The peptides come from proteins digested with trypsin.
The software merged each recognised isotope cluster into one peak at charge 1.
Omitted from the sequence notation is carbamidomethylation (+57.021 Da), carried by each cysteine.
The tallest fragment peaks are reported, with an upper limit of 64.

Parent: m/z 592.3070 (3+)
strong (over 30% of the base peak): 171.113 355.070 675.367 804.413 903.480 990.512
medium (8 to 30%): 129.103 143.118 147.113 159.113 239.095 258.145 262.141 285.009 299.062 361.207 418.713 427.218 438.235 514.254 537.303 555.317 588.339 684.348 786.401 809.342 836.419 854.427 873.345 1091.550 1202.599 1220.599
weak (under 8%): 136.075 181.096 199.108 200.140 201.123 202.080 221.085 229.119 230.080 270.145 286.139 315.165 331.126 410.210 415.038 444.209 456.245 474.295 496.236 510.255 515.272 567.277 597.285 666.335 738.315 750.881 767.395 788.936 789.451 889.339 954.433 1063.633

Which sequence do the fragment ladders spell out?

The precursor, m/z 592.3070 with charge state 3+, has neutral mass 1773.899 Da.

The y-ion series, read from the C-terminus, with a start of 19.018 (water plus a proton):
y1 147.113: +128.095 = K
y2 262.141: +115.028 = D
y3 361.207: +99.066 = V
y4 474.295: +113.088 = L/I
y5 588.339: +114.044 = N
y6 675.367: +87.028 = S
y7 804.413: +129.046 = E
y8 903.480: +99.067 = V
y9 990.512: +87.032 = S
y10 1091.550: +101.038 = T
y11 1220.599: +129.049 = E
MH+ - last y ion: 554.31 = an open gap

b ions: N-terminus first, starting mass one proton (1.007):
b2 171.113: +170.106 = maybe A + V, or G + L/I; order not shown
b3 258.145: +87.032 = S
b5 456.245: +198.100 = maybe P + T; order not shown
b6 555.317: +99.072 = V
b7 684.348: +129.031 = E

So far the sequence reads [170.106]S[198.100]VETSVESNLVDK, with masses in place of the unread parts. L stands for leucine or isoleucine, which have the same mass.

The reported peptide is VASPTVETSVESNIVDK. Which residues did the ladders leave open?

Gap 170.106 -> VA (170.106)
Gap 198.100 -> PT (198.100)
The whole peptide comes to 1773.900 Da, against 1773.899 measured.

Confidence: 0.99
Fragment annotation:
804.413  y7
675.367  y6
903.480  y8
171.113  b2
990.512  y9
262.141  y2
143.118  a2
361.207  y3
684.348  b7
1091.550  y10
786.401  y7-H2O
129.103  y1-H2O
537.303  b6-H2O
427.218  internal PTVE
1220.599  y11
555.317  b6
258.145  b3
438.235  b5-H2O
588.339  y5
854.427  b9-H2O
1202.599  y11-H2O
147.113  y1
474.295  y4
767.395  b8-H2O
229.119  internal VE
444.209  internal ESNI
331.126  internal ESN
315.165  internal SNI
202.080  internal SN
456.245  b5
286.139  internal SPT
199.108  internal PT
201.123  internal TV
181.096  internal PT-H2O
750.881  y14-NH3 2+